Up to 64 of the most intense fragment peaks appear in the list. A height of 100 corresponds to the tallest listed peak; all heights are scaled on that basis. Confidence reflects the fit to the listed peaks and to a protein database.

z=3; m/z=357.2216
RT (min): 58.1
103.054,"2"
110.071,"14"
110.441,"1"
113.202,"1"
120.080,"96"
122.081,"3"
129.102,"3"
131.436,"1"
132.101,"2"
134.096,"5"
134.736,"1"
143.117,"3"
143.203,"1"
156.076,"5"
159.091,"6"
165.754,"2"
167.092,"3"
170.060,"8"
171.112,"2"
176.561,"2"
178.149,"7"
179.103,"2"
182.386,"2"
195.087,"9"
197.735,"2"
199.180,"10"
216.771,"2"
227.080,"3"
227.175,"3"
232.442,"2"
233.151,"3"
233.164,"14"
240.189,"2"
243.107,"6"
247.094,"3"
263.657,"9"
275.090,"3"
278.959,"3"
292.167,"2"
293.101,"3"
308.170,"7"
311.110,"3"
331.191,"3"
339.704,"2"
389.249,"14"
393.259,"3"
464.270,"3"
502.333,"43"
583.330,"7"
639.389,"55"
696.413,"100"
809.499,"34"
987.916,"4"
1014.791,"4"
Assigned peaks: 696.41 = y6+; 120.08 = Imm-F; 639.39 = y5+; 502.33 = y4+; 809.50 = y7+; 233.16 = a2+; 389.25 = y3+; 110.07 = Imm-H; 199.18 = IL-CO internal; 195.09 = GH internal; 308.17 = LGH internal; 464.27 = GHLR internal; 143.12 = LG-CO internal; 167.09 = GH-CO internal; 233.15 = y2+; 227.18 = IL internal; 339.70 = y6-H2O++; 171.11 = LG internal; 132.10 = y1+
Interpretation: FILGHLRTL
Estimated confidence: highly likely
Modifications: none | Molecular formula: C51H84N14O11 | Error: -1.3 ppm | Protein match: Probable helicase senataxin (SETX, Q7Z333) | Residues: 2420-2428 | Neutral mass: 1068.643 Da | Order not shown by the fragments: F1-I2

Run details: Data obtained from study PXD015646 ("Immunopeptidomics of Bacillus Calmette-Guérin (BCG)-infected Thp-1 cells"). No protease was added before measurement. Note that the instrument was Orbitrap Fusion Lumos.